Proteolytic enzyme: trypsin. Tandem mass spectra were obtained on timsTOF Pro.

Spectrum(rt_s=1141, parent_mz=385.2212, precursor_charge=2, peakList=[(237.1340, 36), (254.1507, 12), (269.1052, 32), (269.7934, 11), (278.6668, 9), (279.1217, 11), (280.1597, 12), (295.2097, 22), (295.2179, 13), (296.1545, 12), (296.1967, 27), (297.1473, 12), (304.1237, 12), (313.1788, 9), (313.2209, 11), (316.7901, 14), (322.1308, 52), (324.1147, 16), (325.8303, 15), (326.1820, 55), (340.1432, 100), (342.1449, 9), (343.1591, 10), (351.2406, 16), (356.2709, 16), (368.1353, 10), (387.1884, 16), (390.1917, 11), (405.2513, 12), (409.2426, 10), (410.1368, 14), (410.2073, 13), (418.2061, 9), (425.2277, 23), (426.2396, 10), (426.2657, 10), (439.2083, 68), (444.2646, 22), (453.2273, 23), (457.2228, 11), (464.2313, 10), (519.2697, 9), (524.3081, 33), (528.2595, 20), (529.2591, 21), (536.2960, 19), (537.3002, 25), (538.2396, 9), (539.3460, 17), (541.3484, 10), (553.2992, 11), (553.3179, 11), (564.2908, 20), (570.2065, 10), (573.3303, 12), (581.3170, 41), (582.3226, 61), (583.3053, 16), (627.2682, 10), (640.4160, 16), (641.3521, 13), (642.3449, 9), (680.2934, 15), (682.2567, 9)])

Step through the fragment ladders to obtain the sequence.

The neutral mass is 768.428 Da for the 2+ precursor at m/z 385.2212.

The y ladder begins at 19.018 (water plus a proton) and is read from the C-terminus:
y? 326.1820: +307.1642 = unidentified residues
y? 457.2228: +131.0408 = M
y? 528.2595: +71.0367 = A
y? 641.3521: +113.0926 = L/I
The whole peptide (MH+) lies 128.08 above the last y ion, matching K

Take a proton (1.007) as the start and read the b series from the N-terminus:
b? 313.2209: +312.2136 = a gap consistent with R + R
b? 444.2646: +131.0437 = M
b? 581.3170: +137.0524 = H
Delta mass, final b ion to full peptide (MH+ minus water): 170.11 = a gap (could be A + V, or G + L/I, in either order)

These singly charged ions give only part of the sequence: KLAMH[170.11 Da]. Mass does not tell L from I, so L stands for either.

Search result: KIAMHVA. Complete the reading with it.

170.11 Da is VA, whose residues add up to 170.106.
Calculated mass 768.432 Da; observed 768.428 Da.

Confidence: 0.95
Fragment annotation: 295.2097 [b3-H2O], 296.1967 [b3-NH3], 313.2209 [b3], 326.1820 [y3], 439.2083 [y4-H2O], 444.2646 [b4], 457.2228 [y4], 528.2595 [y5], 564.2908 [b5-NH3], 581.3170 [b5], 641.3521 [y6]